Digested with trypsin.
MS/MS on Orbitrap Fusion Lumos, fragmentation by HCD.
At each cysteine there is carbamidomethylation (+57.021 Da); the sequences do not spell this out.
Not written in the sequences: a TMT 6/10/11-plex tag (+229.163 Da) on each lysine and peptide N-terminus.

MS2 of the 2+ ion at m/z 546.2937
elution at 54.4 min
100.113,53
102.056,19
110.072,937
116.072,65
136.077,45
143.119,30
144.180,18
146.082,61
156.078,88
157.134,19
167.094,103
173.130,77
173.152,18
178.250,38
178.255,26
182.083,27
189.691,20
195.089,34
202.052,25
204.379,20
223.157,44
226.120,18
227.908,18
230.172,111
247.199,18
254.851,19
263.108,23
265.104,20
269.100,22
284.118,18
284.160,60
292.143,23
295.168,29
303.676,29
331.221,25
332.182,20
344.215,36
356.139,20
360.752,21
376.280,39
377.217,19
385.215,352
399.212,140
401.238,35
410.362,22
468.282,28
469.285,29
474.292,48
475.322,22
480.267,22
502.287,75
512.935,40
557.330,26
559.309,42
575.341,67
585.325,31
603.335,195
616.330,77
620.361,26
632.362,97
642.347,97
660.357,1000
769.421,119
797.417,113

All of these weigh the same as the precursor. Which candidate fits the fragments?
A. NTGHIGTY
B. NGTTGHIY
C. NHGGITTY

Best fit: B
Number of matched b and y ions: 3 for A, 9 for B and 2 for C.

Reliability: very high
Marked peaks:
* 660.36 = b5
* 110.07 = immonium H
* 603.34 = b4
* 399.21 = b6²⁺
* 769.42 = a6
* 797.42 = b6
* 230.17 = intact tag
* 167.09 = internal GH-CO
* 632.36 = a5
* 642.35 = b5-H2O
* 502.29 = b3
* 575.34 = a4
* 474.29 = a3
* 136.08 = immonium Y
* 344.22 = b1
* 401.24 = b2
* 195.09 = internal GH
* 585.33 = b4-H2O
* 295.17 = y2
* 182.08 = y1